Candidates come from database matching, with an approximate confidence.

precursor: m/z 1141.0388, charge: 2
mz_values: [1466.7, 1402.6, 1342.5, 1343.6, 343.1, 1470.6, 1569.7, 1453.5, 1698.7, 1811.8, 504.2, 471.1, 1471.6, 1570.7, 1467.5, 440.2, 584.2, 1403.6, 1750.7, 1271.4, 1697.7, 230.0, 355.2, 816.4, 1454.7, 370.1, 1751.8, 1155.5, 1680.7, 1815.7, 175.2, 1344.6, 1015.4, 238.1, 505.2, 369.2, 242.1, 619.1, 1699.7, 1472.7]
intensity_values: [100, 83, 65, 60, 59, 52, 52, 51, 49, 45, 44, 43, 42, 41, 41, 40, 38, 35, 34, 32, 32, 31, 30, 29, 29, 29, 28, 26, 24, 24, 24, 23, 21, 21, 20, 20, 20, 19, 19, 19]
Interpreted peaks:
m/z 175.2: y1 +R
m/z 504.2: y4 +AEE
m/z 619.1: y5 +D
m/z 1271.4: y11
m/z 1342.5: y12 +A
m/z 1470.6: y13 +Q
m/z 1569.7: y14 +V
m/z 1697.7: y15 +Q
m/z 230.0: b2 +ND
m/z 343.1: b3 +L
m/z 471.1: b4 +Q
m/z 584.2: b5 +L
m/z 1015.4: y9-NH3
m/z 1680.7: y15-NH3
m/z 1343.6: y12 13C
m/z 1471.6: y13 13C
m/z 1570.7: y14 13C
Possible peptides:
1. NDLQLQVQAE[-18.0106]QDNLADAEER, 50%
2. NDLQLQVQAEQD[-18.0106]NLADAEER, 35%
Same sequence; the site is what is uncertain.
From protein: Myosin-7 (MYH7, P12883)
Residues: 885-904

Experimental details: The specimen is from Homo sapiens. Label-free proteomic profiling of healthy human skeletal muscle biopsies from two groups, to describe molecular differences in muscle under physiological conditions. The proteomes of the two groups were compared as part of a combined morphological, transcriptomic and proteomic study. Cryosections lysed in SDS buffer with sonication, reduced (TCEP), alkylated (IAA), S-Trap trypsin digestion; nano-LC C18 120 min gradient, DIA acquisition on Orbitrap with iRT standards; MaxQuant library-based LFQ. Recorded for this sample: material: skeletal muscle biopsy; clinical group: healthy (no neuromuscular disorder); extract: whole tissue protein lysate, tryptic digest. The protease used was trypsin. Instrument used: Orbitrap Fusion Lumos. Fragmentation used: HCD. Fragment masses are of low resolution, good to about 0.5 m/z.